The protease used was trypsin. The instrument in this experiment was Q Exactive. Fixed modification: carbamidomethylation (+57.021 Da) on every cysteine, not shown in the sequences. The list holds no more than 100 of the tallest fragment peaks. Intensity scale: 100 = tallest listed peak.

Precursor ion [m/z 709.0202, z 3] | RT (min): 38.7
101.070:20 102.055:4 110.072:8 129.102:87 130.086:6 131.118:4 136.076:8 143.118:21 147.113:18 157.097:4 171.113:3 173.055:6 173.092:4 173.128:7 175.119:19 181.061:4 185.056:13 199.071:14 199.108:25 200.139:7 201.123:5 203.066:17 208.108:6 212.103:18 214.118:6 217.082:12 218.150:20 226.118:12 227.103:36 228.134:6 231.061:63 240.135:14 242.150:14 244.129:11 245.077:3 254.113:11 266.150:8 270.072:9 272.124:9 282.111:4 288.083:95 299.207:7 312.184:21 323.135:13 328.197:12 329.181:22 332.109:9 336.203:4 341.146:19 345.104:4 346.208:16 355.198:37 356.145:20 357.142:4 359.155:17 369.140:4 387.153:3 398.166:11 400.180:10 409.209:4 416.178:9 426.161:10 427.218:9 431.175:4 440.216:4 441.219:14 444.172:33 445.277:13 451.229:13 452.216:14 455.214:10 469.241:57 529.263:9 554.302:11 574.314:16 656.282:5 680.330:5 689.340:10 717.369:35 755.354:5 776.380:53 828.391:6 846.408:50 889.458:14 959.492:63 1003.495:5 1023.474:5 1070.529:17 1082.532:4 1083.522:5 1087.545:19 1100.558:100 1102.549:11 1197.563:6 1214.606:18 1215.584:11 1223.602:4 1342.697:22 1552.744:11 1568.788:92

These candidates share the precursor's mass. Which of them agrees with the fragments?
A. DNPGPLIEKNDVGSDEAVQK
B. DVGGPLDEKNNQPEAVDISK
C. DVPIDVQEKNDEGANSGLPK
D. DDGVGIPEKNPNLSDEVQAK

D

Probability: 99%
Labelled peaks:
y10+: 1100.558
b3+: 288.083
y14+: 1568.788
y1-H2O+: 129.102
b2+: 231.061
internal PEKN: 469.241
y7+: 776.380
internal PEK: 355.198
b5+: 444.172
y3-NH3+: 329.181
y12+: 1342.697
immonium Q: 101.070
y2+: 218.150
y11+: 1214.606
y1+: 147.113
a2+: 203.066
a4+: 359.155
y5+: 574.314
y3+: 346.208
y8+: 889.458
y4+: 445.277
y3-H2O+: 328.197
b5-H2O+: 426.161
y6+: 689.340
b3-H2O+: 270.072
a5+: 416.178
internal DGV: 272.124
internal SDE: 332.109
y2-H2O+: 200.139
internal GVG: 214.118
y11-NH3+: 1197.563
y1-NH3+: 130.086
y9+: 1003.495
y10-NH3+: 1083.522
y2-NH3+: 201.123
b4-H2O+: 369.140
immonium E: 102.055
internal SDEV: 431.175
b4+: 387.153